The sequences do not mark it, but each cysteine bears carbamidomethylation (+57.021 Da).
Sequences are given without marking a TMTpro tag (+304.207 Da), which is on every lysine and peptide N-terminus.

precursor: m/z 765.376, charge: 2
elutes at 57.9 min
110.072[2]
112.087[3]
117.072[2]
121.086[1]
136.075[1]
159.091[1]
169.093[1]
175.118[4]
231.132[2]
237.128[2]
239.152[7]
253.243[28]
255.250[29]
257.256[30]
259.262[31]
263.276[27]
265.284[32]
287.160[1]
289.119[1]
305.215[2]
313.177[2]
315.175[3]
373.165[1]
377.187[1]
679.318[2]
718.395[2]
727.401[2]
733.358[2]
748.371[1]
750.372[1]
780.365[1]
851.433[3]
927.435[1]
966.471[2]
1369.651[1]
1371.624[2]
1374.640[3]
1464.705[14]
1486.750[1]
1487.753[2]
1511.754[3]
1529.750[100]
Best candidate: SGDDTFSNVQR
Match confidence: 90%
PTMs: only the fixed ones | Chemical formula: C57[13C]7H101N17[15N]2O24 | Backbone bonds with an ion: 4 of 10 | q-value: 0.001 | Precursor neutral mass: 1528.737 Da | Peptide ends: one end was not made by the enzyme
Annotated peaks:
- imm R-NH3, 112.087
- y(1)+, 175.118
- cleaved tag, 305.215
- b(4)+, 679.318
- y(6)-NH3+, 733.358
- b(5)+, 780.365
- y(7)+, 851.433
- b(6)+, 927.435
- prec+, 1529.750

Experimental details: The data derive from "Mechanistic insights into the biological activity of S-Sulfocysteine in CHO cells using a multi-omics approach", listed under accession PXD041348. Sample species: Cricetulus griseus. Sample conditions: run type: fraction series; strain: CHO-K1 GS; material: cells; extract: tryptic peptides, high pH reversed-phase fraction; fraction: fraction 1. The peptides come from proteins digested with trypsin. The peptides were measured on timsTOF Pro.